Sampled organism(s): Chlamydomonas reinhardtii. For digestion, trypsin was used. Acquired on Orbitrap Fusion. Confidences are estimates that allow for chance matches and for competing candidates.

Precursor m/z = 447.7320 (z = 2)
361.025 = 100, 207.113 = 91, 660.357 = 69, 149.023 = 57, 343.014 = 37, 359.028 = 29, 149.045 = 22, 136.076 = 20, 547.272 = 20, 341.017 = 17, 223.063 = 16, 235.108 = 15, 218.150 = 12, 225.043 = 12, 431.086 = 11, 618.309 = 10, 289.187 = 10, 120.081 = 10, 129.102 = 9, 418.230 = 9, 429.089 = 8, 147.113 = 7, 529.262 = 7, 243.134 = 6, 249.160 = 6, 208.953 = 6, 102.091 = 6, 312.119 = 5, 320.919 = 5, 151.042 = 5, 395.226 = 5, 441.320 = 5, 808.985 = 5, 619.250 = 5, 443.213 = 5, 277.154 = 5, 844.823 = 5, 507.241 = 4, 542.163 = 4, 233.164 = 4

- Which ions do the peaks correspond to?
  120.081 is F immonium; 129.102 is y1-18; 147.113 is y1; 207.113 is a2; 218.150 is y2; 235.108 is b2; 289.187 is y3; 418.230 is y4; 443.213 is int(IEEA); 529.262 is y5-18; 547.272 is y5; 660.357 is y6

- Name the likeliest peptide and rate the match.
  SFIEEAAK
Match confidence: confident